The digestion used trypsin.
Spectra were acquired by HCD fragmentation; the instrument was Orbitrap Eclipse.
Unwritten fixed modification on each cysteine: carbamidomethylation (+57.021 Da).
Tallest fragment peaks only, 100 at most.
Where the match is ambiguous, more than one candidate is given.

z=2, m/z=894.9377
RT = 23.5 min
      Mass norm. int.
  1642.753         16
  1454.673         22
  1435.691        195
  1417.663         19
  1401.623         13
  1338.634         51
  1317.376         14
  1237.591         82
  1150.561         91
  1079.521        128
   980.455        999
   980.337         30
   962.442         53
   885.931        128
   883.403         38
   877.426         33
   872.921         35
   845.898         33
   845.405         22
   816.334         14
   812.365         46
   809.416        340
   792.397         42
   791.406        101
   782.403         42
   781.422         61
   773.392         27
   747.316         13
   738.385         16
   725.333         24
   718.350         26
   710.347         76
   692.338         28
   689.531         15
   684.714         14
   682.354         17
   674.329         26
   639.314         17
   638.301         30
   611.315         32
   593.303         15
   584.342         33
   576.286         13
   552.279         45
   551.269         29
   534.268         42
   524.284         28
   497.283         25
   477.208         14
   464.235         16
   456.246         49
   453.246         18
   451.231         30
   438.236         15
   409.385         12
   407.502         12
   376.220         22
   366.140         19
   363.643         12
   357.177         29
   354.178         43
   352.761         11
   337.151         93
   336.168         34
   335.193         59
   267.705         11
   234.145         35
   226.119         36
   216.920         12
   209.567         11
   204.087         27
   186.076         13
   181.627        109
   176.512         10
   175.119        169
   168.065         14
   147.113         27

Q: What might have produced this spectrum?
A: (pyro)-QNKPTSAVPASSSSETSK, probability 99%

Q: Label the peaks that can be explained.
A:
ion	m/z
y1	147.11
y2	234.15
y3	335.19
y4	464.24
y5	551.27
y6	638.30
y7	725.33
y8	812.37
y9	883.40
y10	980.46
y11	1079.52
y12	1150.56
y13	1237.59
y14	1338.63
y15	1435.69
y15²⁺	718.35
y16²⁺	782.40
b3	354.18
b4	451.23
b5	552.28
b6	639.31
b7	710.35
b8	809.42
b12²⁺	576.29
b15	1454.67
b17	1642.75
y10-H2O	962.44
y16-H2O²⁺	773.39
b3-H2O	336.17
b3-NH3	337.15
b5-H2O	534.27
b7-H2O	692.34
b8-H2O	791.41
b8-NH3	792.40
a5	524.28
a6	611.32
a7	682.35
a8	781.42
precursor-H2O²⁺	885.93
internal PTSA	357.18
internal PTSAV	456.25

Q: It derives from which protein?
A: E3 SUMO-protein ligase RanBP2 (Ranbp2, A0A8C2QC64), residues 1626 to 1643; the same sequence is also encoded elsewhere (other genes: 1).

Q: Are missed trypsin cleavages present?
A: Zero missed sites.

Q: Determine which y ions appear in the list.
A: y1, y2, y3, y4, y5, y6, y7, y8, y9, y10, y11, y12, y13, y14, y15 and y16.